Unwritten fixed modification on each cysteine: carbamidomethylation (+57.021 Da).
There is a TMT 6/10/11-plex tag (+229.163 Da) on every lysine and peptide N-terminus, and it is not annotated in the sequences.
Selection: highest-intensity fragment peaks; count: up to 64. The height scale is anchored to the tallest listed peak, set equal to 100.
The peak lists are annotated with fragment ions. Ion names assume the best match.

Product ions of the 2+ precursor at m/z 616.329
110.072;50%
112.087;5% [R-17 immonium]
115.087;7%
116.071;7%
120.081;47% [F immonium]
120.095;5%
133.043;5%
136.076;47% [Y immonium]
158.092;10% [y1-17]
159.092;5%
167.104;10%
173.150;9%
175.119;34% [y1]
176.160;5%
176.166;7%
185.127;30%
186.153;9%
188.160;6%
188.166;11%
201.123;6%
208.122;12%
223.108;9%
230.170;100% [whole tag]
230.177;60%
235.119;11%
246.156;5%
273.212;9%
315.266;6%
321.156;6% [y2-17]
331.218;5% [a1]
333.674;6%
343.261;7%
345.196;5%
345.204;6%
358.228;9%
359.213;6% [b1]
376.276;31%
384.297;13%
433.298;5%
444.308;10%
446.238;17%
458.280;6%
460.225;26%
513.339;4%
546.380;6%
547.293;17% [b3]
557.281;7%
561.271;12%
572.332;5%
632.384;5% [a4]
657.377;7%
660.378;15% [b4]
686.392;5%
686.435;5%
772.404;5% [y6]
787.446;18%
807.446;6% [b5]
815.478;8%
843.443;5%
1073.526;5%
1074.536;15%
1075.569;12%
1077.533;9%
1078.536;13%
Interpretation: ETSIFSYR (firm)
Bonds covered: 6 of 7 | Organism: Homo sapiens | Observed mass: 1230.643 Da | Residues the ladder does not order: S6-Y7

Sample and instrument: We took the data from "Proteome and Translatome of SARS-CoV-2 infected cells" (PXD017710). Sample origin: Homo sapiens. Conditions of this sample: run type: fraction series; material: cells; fraction: 3. Digestion: trypsin. The mass spectrometer used was Q Exactive HF, with HCD as the fragmentation method.